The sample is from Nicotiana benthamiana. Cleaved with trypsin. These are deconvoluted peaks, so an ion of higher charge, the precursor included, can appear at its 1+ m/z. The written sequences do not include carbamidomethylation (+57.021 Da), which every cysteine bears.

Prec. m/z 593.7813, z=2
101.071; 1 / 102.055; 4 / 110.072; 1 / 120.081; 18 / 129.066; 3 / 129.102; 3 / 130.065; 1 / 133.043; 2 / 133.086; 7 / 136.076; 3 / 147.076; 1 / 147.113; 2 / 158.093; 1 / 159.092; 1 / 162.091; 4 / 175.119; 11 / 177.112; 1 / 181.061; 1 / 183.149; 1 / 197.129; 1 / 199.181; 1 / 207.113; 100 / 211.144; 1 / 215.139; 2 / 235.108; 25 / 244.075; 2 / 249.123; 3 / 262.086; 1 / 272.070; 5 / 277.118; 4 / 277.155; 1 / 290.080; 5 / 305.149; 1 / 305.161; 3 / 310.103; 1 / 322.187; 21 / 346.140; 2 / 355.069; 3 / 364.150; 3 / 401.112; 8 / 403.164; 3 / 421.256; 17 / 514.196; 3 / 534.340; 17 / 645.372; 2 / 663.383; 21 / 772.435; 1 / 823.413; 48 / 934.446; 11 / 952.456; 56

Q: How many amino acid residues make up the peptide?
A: Length: 9 residues.

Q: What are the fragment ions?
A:
* 102.055 = Imm-E
* 120.081 = Imm-F
* 133.043 = Imm-C(cam)
* 158.093 = y1-NH3
* 175.119 = y1
* 207.113 = a2
* 235.108 = b2
* 249.123 = internal FQ(deam)-CO
* 262.086 = internal Q(deam)C-CO
* 277.118 = internal FQ(deam)
* 290.080 = internal Q(deam)C
* 305.161 = y2-NH3
* 322.187 = y2
* 346.140 = b3-H2O
* 364.150 = b3
* 403.164 = internal CEL
* 421.256 = y3
* 534.340 = y4
* 645.372 = y5-H2O
* 663.383 = y5
* 823.413 = y6
* 934.446 = y7-H2O
* 952.456 = y7

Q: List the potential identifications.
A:
1) SFQ(deam)CELVFR (secure)

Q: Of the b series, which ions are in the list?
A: b2 and b3.